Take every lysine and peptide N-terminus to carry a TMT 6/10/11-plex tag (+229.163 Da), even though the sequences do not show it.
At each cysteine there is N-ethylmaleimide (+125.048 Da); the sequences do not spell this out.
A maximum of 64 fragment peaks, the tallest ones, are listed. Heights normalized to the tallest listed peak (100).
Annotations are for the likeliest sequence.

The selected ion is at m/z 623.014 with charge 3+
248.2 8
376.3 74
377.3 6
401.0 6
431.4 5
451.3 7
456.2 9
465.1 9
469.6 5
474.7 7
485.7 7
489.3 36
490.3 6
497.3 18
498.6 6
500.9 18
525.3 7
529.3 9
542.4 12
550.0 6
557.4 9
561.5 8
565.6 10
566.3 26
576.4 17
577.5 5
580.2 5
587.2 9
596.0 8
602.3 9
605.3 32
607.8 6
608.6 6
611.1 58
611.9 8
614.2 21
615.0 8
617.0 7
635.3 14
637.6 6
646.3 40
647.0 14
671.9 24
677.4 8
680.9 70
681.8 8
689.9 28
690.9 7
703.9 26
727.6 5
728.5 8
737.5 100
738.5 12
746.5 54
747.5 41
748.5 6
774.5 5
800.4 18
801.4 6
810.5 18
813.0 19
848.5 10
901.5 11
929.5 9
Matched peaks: 376.3 y1 | 377.3 y1 iso1 | 451.3 b6++ | 489.3 y2 | 490.3 y2 iso1 | 525.3 y8-H2O++ | 529.3 b8-H2O++ or a3 | 557.4 b3 | 576.4 y3 | 577.5 y3 iso1 | 596.0 b9++ | 646.3 b10++ | 677.4 y4 | 680.9 b11-H2O++ | 689.9 b11++ | 737.5 b12-H2O++ | 746.5 b12++ | 774.5 y5-H2O | 800.4 b5 | 801.4 b5 iso1 | 901.5 b6
Possible identities:
- DVIGWTSSDTSLK [0.99]
PTMs: only the fixed ones | Monoisotopic mass: 1866.0140 Da | Explained intensity: 48% | Bonds covered: 7 of 12 | From protein: Signal-induced proliferation-associated 1-like protein 1 (Sipa1l1, Q8C0T5) | Species: Mus musculus | Precursor neutral mass: 1866.020 Da

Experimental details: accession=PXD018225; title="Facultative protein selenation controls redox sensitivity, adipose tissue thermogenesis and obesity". Species: Mus musculus. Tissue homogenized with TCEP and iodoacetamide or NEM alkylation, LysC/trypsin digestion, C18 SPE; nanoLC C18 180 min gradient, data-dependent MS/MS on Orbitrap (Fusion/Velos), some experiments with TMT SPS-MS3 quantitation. Digest: trypsin. The measurements used LTQ Orbitrap Velos as the mass spectrometer and CID for fragmentation. Low-resolution MS/MS; allow 0.5 m/z on fragment masses.